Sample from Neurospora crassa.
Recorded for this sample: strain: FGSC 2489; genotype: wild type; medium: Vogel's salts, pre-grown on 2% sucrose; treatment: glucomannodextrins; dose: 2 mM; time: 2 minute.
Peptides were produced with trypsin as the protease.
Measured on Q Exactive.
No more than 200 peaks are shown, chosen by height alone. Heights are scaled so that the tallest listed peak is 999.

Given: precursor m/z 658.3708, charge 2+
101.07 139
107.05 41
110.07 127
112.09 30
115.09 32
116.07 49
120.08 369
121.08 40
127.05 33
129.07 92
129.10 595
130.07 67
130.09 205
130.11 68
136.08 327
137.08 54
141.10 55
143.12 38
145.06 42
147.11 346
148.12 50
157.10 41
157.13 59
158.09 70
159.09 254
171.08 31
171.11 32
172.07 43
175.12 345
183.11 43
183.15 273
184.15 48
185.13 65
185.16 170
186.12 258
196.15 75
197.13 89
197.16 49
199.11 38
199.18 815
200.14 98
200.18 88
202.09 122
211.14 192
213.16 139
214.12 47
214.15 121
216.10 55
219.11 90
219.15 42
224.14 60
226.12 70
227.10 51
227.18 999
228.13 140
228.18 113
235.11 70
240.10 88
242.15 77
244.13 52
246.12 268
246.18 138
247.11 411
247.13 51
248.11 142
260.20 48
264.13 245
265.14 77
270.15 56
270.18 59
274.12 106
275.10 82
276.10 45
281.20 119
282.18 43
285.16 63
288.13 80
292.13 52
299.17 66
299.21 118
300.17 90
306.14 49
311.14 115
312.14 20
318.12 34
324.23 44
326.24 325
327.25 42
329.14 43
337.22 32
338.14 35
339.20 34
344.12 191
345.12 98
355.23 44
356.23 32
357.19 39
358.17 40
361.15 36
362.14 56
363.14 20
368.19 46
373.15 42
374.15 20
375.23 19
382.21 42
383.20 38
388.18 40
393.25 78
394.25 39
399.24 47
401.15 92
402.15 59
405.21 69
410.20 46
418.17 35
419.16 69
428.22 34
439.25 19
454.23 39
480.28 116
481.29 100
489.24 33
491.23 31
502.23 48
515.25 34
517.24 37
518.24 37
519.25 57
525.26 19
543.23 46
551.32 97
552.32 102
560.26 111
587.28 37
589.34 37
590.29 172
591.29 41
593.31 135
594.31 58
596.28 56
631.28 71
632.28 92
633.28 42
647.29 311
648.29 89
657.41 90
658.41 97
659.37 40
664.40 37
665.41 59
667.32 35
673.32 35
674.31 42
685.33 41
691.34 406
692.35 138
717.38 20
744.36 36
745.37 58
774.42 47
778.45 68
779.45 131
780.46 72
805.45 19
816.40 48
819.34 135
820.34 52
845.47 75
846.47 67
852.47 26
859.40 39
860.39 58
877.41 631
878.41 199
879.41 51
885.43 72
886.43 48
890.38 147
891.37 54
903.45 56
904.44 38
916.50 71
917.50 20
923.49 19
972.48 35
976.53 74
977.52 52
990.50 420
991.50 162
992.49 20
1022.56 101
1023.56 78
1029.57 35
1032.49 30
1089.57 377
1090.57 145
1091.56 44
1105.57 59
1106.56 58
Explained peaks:
227.18  b2
199.18  a2
877.41  y7
990.50  y8
691.34  y6
1089.57  y9
175.12  y1
326.24  b3
159.09  W immonium
878.41  y7 M+1
590.29  y5
991.50  y8 M+1
1090.57  y9 M+1
228.18  b2 M+1
200.18  a2 M+1
158.09  y1-NH3
405.21  y3
860.39  y7-NH3
519.25  y4
879.41  y7 M+2
502.23  y4-NH3
399.24  VLW internal
327.25  b3 M+1
674.31  y6-NH3
591.29  y5 M+1
388.18  y3-NH3
859.40  y7-H2O
972.48  y8-H2O
673.32  y6-H2O
112.09  R-NH3 immonium
Sequence: IIVLWTANTER - 0.99
Mods: none
Elemental formula: C60H98N16O17
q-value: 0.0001
Organism: Neurospora crassa
Observed mass: 1314.727 Da
Stretches of unproven order: T9-E10